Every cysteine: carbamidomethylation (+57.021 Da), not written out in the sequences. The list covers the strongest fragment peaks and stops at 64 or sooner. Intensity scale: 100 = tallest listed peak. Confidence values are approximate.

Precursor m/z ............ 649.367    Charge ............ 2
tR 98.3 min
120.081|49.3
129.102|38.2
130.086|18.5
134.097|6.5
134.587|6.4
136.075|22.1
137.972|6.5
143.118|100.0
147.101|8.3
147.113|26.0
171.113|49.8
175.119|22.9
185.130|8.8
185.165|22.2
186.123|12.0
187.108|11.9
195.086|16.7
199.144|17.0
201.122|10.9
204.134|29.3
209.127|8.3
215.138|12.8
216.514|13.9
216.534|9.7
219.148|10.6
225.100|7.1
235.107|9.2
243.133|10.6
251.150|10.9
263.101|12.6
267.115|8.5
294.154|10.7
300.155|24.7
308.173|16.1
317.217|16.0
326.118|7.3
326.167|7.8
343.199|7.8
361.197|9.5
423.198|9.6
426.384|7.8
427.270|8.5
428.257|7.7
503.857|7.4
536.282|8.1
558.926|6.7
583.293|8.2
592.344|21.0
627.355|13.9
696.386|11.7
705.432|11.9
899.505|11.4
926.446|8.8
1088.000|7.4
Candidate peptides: {"GIEVGHIFQLGK": "99%"}
Modified residues: none | Monoisotopic mass: 1296.7190 Da | Explained intensity: 60% | Bond coverage: 8 of 11 | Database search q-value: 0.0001 | Protein match: Proline--tRNA ligase (proS, B4F249) | Position in protein: 408-419 | Observed mass: 1296.719 Da
Fragment ions: 120.08 [F immonium], 129.10 [y1-H2O], 130.09 [y1-NH3], 143.12 [a2], 147.11 [y1], 171.11 [b2], 186.12 [y2-H2O], 187.11 [y2-NH3], 195.09 [int(GH)], 204.13 [y2], 215.14 [int(IE-CO)], 243.13 [int(IE)], 251.15 [int(HI)], 294.15 [int(VGH)], 300.16 [b3], 308.17 [int(GHI)], 317.22 [y3], 423.20 [int(EVGH)], 592.34 [y5], 705.43 [y6], 899.51 [y8]

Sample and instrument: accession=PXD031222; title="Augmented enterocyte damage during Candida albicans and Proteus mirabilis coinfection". The study covers Candida albicans and Proteus mirabilis HI4320. Experimental condition: strain: HI4320; medium: KBM cell culture medium; treatment: none (unconditioned medium); time: 5 h. Peptides were generated by digestion with trypsin. Data were collected on Q Exactive HF.